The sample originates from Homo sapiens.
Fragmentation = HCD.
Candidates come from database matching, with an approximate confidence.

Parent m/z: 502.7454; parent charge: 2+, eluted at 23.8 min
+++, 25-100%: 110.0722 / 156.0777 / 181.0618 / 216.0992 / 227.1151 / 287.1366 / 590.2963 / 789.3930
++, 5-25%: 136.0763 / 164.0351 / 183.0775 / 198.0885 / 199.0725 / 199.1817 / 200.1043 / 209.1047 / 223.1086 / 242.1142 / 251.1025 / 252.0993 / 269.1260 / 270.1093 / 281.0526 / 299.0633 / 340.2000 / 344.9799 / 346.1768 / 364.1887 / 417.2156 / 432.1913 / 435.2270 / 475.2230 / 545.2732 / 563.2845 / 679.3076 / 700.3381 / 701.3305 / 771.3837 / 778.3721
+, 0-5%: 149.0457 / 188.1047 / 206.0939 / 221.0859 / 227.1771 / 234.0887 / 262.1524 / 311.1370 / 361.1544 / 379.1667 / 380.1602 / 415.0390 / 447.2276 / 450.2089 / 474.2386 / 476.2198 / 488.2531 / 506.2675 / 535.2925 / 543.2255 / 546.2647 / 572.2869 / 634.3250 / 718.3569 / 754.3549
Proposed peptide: SQAQSYIAH (prob. 99%)
PTMs: none | Elemental formula: C43H65N13O15 | Monoisotopic mass: 1003.4723 Da | Intensity explained: 66% | Source protein: Kelch repeat and BTB domain-containing protein 7 (KBTBD7, Q8WVZ9) | Location: 190-198 | Taxon: Homo sapiens
Fragment annotation: imm. H = 110.0722 | imm. Y = 136.0763 | y(1) = 156.0777 | a(2) = 188.1047 | b(2)-H2O = 198.0885 | b(2)-NH3 = 199.0725 | int. QA = 200.1043 | y(2)-H2O = 209.1047 | b(2) = 216.0992 | int. SY-CO = 223.1086 | y(2) = 227.1151 | int. SY = 251.1025 | b(3)-H2O = 269.1260 | b(3)-NH3 = 270.1093 | b(3) = 287.1366 | y(3) = 340.2000 | int. SYI-H2O = 346.1768 | int. SYI = 364.1887 | int. SYIA = 435.2270 | y(5)-H2O = 572.2869 | y(5) = 590.2963 | y(6)-H2O = 700.3381 | y(6)-NH3 = 701.3305 | y(6) = 718.3569 | y(7)-H2O = 771.3837 | b(7) = 778.3721 | y(7) = 789.3930